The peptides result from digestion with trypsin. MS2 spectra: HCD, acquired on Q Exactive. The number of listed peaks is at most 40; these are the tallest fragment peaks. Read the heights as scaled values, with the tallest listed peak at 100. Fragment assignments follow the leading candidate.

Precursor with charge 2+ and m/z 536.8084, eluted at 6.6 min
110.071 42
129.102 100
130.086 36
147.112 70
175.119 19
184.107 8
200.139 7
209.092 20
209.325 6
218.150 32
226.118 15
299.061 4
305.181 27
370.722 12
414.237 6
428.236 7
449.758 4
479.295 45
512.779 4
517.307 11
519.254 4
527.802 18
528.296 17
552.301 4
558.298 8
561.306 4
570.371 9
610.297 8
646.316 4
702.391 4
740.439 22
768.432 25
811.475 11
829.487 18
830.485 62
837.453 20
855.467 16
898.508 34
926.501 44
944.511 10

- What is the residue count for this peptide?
  Peptide length = 10 residues.

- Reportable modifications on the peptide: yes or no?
  No, none to report.

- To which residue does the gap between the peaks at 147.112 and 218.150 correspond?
  That is a gap of 71.038, so it matches alanine (A) (residue mass 71.037).

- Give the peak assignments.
  m/z 129.102: y1-H2O
m/z 147.112: y1
m/z 479.295: y9++
m/z 926.501: b9
m/z 130.086: y1-NH3
m/z 898.508: a9
m/z 218.150: y2
m/z 305.181: y3
m/z 768.432: b7
m/z 740.439: a7
m/z 837.453: b8-H2O
m/z 829.487: y8
m/z 527.802: p-H2O++
m/z 528.296: p-NH3++
m/z 855.467: b8
m/z 226.118: b2-H2O
m/z 811.475: y8-H2O
m/z 558.298: b5
m/z 428.236: b8++
m/z 200.139: y2-H2O

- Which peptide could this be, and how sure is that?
  1. DKSRAPISAK, probability 0.99

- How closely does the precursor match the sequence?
  A theoretical m/z of 536.8091 puts the error at -1.3 ppm.

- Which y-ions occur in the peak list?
  y1, y2, y3, y8 and y9.

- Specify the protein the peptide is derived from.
  Ribose-phosphate pyrophosphokinase 1 (PRPS1, P60891), residues 101 to 110 (shared; other genes: 1).

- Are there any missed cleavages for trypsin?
  The sequence shows 2: after K2 and R4.